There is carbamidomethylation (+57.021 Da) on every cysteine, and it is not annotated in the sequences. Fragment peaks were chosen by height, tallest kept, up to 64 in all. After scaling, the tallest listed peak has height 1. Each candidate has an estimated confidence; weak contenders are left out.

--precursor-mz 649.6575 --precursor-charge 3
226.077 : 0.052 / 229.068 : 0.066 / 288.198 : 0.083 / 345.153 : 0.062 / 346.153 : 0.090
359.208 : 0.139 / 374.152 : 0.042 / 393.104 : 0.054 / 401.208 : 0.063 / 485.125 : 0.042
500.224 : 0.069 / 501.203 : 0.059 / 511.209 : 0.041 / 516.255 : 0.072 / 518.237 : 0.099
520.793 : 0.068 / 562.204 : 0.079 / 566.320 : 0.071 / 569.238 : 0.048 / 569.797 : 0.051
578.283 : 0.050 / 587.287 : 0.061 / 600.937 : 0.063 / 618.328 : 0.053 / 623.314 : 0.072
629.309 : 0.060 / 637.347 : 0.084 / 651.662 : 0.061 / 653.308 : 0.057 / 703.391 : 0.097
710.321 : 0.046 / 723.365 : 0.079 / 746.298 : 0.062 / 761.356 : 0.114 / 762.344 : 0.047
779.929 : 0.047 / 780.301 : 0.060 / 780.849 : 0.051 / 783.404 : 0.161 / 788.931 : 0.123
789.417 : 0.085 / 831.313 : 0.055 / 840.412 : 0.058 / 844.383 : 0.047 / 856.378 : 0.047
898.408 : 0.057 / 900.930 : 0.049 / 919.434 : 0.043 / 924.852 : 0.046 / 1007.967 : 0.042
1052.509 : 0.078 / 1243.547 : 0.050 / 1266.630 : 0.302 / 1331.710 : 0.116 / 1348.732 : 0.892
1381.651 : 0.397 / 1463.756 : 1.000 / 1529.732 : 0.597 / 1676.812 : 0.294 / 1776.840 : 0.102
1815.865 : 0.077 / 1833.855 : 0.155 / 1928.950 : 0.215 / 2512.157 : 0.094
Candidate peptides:
1. LGTFFDLTFHHLCPNK - 0.90
Chemical formula: C91H131N23O23S; Calculated monoisotopic mass: 1945.9509 Da; Error: -0.1 ppm; Explained intensity: 19%; Protein: Dynein axonemal heavy chain 2 (Dnah2, P0C6F1); Location: 2702-2717; Stretches of unproven order: T3-F5, L7-T8, F9-L12, C13-N15
Marked peaks:
226.077 : 0.052 "?" / 229.068 : 0.066 "?" / 288.198 : 0.083 "?" / 345.153 : 0.062 "?" / 346.153 : 0.090 "?"
359.208 : 0.139 "?" / 374.152 : 0.042 "?" / 393.104 : 0.054 "?" / 401.208 : 0.063 "b4-H2O+" / 485.125 : 0.042 "?"
500.224 : 0.069 "y4-H2O+" / 501.203 : 0.059 "y4-NH3+" / 511.209 : 0.041 "?" / 516.255 : 0.072 "?" / 518.237 : 0.099 "y4+"
520.793 : 0.068 "?" / 562.204 : 0.079 "?" / 566.320 : 0.071 "?" / 569.238 : 0.048 "?" / 569.797 : 0.051 "?"
578.283 : 0.050 "?" / 587.287 : 0.061 "?" / 600.937 : 0.063 "?" / 618.328 : 0.053 "?" / 623.314 : 0.072 "?"
629.309 : 0.060 "?" / 637.347 : 0.084 "?" / 651.662 : 0.061 "?" / 653.308 : 0.057 "?" / 703.391 : 0.097 "?"
710.321 : 0.046 "?" / 723.365 : 0.079 "?" / 746.298 : 0.062 "?" / 761.356 : 0.114 "?" / 762.344 : 0.047 "?"
779.929 : 0.047 "?" / 780.301 : 0.060 "?" / 780.849 : 0.051 "?" / 783.404 : 0.161 "?" / 788.931 : 0.123 "?"
789.417 : 0.085 "?" / 831.313 : 0.055 "?" / 840.412 : 0.058 "?" / 844.383 : 0.047 "?" / 856.378 : 0.047 "?"
898.408 : 0.057 "?" / 900.930 : 0.049 "b15++" / 919.434 : 0.043 "?" / 924.852 : 0.046 "?" / 1007.967 : 0.042 "?"
1052.509 : 0.078 "y8+" / 1243.547 : 0.050 "?" / 1266.630 : 0.302 "y10+" / 1331.710 : 0.116 "?" / 1348.732 : 0.892 "?"
1381.651 : 0.397 "y11+" / 1463.756 : 1.000 "?" / 1529.732 : 0.597 "?" / 1676.812 : 0.294 "?" / 1776.840 : 0.102 "y14+"
1815.865 : 0.077 "y15-H2O+" / 1833.855 : 0.155 "y15+" / 1928.950 : 0.215 "?" / 2512.157 : 0.094 "?"

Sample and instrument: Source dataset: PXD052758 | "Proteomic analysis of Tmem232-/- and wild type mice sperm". The sample was taken from Mus musculus. Recorded for this sample: material: sperm from caudal epididymis; time: 8 weeks old; multiplexed genotypes: Tmem232 knockout and wild type. The peptides come from proteins digested with trypsin. Acquired on timsTOF Pro. The peak lists were processed by MaxQuant, which moves fragments of known charge to their 1+ m/z.